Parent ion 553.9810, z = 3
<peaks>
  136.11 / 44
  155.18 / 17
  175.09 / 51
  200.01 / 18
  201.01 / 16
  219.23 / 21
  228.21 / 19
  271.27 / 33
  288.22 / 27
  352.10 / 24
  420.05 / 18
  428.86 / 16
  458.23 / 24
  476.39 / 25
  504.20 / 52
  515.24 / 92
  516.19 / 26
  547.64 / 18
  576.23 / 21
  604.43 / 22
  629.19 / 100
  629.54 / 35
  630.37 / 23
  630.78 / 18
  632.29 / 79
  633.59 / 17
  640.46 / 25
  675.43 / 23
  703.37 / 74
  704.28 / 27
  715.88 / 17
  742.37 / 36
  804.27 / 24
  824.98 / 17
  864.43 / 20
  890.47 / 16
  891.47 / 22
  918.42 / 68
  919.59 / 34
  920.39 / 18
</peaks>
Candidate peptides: {"RFSLAGATNLNGGLLR": "high"}
Modified residues: none
Formula: C72H122N24O21
Calculated monoisotopic mass: 1658.9216 Da
Precursor error: -0.3 ppm
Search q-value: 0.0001
Protein: Inter-alpha-trypsin inhibitor heavy chain H1 (Itih1, Q61702)
Location: 358-373
Neutral mass: 1658.921 Da
Residues the ladder does not order: R1-L4, A5-G6, G13-L15
Assignments: 175.09: y1, 288.22: y2 or b5^2, 352.10: b7^2, 428.86: y8^2, 458.23: y4, 504.20: b4, 515.24: y5, 629.19: y6, 632.29: b6, 703.37: b7, 704.28: b7 13C, 742.37: y7, 804.27: b8, 918.42: b9, 919.59: b9 13C

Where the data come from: The sample is from Mus musculus. Proteolysis: trypsin. Fragment m/z values are accurate only to about 0.5.